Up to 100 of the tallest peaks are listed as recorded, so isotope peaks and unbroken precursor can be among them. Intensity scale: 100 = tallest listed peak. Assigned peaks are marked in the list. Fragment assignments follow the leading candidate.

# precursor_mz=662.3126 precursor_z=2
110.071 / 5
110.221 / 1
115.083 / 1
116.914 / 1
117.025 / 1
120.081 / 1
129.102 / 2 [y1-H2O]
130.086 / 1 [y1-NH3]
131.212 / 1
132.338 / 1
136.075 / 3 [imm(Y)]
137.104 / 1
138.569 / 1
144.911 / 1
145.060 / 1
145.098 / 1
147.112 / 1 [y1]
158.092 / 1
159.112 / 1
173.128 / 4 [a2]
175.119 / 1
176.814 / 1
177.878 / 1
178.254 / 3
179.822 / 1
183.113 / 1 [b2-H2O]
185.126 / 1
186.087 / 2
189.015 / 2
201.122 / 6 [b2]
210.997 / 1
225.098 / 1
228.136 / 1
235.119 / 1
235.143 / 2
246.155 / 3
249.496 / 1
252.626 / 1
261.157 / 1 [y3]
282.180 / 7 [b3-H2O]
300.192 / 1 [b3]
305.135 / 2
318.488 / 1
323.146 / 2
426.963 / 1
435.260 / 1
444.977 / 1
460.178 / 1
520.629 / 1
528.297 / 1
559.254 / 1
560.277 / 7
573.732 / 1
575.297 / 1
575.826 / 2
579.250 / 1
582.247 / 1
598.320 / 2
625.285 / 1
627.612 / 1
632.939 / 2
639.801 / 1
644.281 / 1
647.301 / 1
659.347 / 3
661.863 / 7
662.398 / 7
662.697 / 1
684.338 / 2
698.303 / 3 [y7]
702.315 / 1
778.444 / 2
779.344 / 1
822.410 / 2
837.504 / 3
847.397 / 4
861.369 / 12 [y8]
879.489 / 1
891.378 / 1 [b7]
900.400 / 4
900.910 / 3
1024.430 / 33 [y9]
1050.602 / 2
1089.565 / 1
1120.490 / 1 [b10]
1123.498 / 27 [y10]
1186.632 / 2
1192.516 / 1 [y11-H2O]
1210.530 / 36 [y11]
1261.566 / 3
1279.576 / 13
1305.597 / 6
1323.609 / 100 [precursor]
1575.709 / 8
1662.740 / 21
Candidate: ISVYYNEATGGK and a sodium ion in place of a proton (+21.982 Da), position not fixed by the fragments, fairly confident
Protein: Tubulin beta chain (TUBB, P07437); Species: Homo sapiens; Measured neutral mass: 1322.611 Da

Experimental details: Material from Homo sapiens was analysed. Protein digestion was performed with trypsin. The mass spectrometer was Orbitrap Fusion Lumos. Fragment m/z values are singly charged equivalents where a charge could be assigned, and as recorded otherwise.